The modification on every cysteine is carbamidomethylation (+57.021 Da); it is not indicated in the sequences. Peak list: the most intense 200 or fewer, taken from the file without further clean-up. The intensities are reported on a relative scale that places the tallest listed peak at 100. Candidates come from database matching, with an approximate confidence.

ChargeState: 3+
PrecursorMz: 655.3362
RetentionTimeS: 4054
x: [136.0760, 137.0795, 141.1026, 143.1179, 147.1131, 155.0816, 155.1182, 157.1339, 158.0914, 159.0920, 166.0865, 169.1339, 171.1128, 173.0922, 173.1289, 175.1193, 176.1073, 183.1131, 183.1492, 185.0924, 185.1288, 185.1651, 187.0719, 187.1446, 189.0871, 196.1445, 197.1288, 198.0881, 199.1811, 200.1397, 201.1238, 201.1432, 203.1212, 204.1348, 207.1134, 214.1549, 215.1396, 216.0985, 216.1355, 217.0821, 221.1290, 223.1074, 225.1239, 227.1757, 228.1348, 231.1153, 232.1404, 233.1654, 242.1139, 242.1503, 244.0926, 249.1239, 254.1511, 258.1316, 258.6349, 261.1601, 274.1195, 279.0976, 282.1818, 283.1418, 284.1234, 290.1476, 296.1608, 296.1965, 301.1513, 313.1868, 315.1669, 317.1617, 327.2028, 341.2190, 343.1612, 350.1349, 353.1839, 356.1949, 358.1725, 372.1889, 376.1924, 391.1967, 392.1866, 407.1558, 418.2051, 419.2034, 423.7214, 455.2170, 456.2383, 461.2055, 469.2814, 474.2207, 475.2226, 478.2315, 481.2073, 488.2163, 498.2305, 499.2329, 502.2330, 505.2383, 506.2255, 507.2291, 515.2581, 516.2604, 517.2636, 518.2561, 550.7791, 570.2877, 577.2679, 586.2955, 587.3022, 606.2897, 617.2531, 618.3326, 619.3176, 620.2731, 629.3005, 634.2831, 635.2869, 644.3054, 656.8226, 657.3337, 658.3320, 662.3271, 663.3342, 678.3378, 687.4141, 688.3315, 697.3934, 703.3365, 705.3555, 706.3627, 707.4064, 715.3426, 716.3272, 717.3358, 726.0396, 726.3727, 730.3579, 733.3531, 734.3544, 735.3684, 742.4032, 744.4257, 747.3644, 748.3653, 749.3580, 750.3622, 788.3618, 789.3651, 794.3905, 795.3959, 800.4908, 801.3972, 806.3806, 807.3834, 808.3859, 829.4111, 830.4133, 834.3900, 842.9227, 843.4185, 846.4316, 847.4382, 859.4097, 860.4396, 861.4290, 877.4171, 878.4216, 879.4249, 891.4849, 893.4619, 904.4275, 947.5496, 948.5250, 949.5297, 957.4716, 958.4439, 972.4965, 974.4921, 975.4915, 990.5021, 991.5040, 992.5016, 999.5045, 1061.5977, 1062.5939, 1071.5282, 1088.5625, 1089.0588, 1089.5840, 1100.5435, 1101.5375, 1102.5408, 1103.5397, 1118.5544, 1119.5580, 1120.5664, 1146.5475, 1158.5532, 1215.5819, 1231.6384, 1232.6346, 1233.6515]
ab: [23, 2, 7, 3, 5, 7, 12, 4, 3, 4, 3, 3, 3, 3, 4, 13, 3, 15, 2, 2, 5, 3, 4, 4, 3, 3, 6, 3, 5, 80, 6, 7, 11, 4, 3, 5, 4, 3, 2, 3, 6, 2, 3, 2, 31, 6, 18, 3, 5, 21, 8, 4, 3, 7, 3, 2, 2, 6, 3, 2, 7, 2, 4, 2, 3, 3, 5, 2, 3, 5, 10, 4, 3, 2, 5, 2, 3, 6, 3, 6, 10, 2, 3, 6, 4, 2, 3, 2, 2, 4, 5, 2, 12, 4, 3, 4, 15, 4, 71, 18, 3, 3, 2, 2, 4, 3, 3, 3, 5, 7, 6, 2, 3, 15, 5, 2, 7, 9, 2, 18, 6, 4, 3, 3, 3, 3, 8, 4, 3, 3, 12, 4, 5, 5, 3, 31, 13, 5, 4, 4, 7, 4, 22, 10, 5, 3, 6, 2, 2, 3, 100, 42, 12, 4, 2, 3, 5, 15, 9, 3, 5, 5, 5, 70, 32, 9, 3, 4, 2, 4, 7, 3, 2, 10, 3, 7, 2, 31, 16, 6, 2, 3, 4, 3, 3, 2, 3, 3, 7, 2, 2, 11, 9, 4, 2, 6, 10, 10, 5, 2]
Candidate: NIYDAGVIQLAGSFPGEGR [0.99]
Elemental formula: C87H134N24O28 | Monoisotopic mass: 1962.9799 Da | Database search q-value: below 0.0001 | Residues whose order the peaks leave open: N1-I2, G16-E17
What each peak is: y8 806.3806, a2 200.1397, y5 515.2581, y9 877.4171, y8 isotope 807.3834, y9 isotope 878.4216, b7 733.3531, y10 990.5021, b2 228.1348, Y immonium 136.0760, y7 749.3580, internal-IQ 242.1503, y6 662.3271, y2 232.1404, y5 isotope 516.2604, y10 isotope 991.5040, b6 634.2831, b4 506.2255, b7 isotope 734.3544, y1 175.1193, y8 2nd isotope 808.3859, y5-NH3 498.2305, b7-NH3 716.3272, y11 1118.5544, y4 418.2051, internal-DAGV 343.1612, y7 isotope 750.3622, y12 1231.6384, y9 2nd isotope 879.4249, b8 846.4316, y11 isotope 1119.5580, internal-DAG 244.0926, a7 705.3555, b9 974.4921, internal-PGE 284.1234, y5²⁺ 258.1316, internal-PG 155.0816, y11-NH3 1101.5375, a2 isotope 201.1432, y6 isotope 663.3342, b3 391.1967, internal-YDAG 407.1558, y10 2nd isotope 992.5016, internal-YD 279.0976, b6-NH3 617.2531, internal-IQ-CO 214.1549, y8-H2O 788.3618, y9-H2O 859.4097, y12 isotope 1232.6346, internal-VIQ 341.2190, internal-LA 185.1288, b6 isotope 635.2869, internal-YDA 350.1349, y5-H2O²⁺ 249.1239, a4 478.2315, internal-DA 187.0719, b7-NH3 isotope 717.3358, a7 isotope 706.3627, internal-LA-CO 157.1339, b8-NH3 829.4111, y5-NH3 isotope 499.2329, b5 577.2679, y11 2nd isotope 1120.5664, b4 isotope 507.2291, b8 isotope 847.4382, b7-H2O 715.3426, y11-H2O 1100.5435, y5 2nd isotope 517.2636, y8-H2O isotope 789.3651, internal-AGS-H2O 198.0881, y5²⁺ isotope 258.6349, internal-AGS 216.0985, a6 606.2897, y1-NH3 158.0914, y10-H2O 972.4965, internal-QLA 313.1868, y11-NH3 2nd isotope 1103.5397, Y immonium isotope 137.0795, b9 isotope 975.4915, b4-H2O 488.2163, y11-NH3 isotope 1102.5408, b8-NH3 isotope 830.4133, y11-H2O²⁺ 550.7791, b9-NH3 957.4716

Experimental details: The digest was prepared with trypsin. Fragmentation: HCD.